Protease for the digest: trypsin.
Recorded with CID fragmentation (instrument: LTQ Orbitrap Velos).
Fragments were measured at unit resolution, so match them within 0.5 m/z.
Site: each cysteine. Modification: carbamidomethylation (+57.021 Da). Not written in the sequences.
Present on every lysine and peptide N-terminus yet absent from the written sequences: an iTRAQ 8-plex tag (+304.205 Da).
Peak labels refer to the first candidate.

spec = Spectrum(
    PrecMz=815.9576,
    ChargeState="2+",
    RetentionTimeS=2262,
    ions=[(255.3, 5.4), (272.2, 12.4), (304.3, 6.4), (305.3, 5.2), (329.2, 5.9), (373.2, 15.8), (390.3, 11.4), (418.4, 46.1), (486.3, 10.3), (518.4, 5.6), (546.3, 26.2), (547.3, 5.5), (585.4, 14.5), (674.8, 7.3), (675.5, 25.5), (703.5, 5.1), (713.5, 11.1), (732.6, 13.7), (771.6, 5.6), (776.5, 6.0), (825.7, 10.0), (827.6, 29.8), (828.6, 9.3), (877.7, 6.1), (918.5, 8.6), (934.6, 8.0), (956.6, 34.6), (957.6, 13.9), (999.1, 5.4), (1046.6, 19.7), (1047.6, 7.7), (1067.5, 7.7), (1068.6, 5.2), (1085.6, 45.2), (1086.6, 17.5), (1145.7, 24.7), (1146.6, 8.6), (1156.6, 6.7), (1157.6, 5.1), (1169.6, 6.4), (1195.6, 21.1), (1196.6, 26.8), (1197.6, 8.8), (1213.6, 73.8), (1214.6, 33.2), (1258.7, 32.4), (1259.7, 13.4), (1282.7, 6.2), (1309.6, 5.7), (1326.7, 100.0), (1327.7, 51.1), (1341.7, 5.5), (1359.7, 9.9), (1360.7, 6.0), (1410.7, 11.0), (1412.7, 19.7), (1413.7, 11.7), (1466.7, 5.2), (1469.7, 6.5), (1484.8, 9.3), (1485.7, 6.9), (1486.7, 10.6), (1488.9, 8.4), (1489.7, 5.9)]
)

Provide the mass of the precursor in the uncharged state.
Mass (neutral) 1629.901 Da, computed as (m/z − 1.00728) × 2.

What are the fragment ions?
- 255.3: y2-NH3
- 272.2: y2
- 373.2: y3
- 390.3: a1
- 418.4: b1
- 486.3: y4
- 518.4: a2
- 546.3: b2
- 547.3: b2 M+1
- 585.4: y5
- 675.5: b3
- 713.5: y6
- 776.5: a4
- 827.6: y7
- 828.6: y7 M+1
- 918.5: b5
- 956.6: y8
- 957.6: y8 M+1
- 1046.6: b6
- 1047.6: b6 M+1
- 1067.5: y9-H2O
- 1085.6: y9
- 1086.6: y9 M+1
- 1145.7: b7
- 1146.6: b7 M+1
- 1195.6: y10-H2O
- 1196.6: y10-NH3
- 1197.6: y10-NH3 M+1
- 1213.6: y10
- 1214.6: y10 M+1
- 1258.7: b8
- 1259.7: b8 M+1
- 1341.7: b9-H2O
- 1359.7: b9
- 1360.7: b9 M+1

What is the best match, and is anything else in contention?
LQEENQVITPR
Estimated confidence: 0.99

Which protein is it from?
Villin-1 (Vil1, A6JVU7, Rattus norvegicus), residues 610 to 620.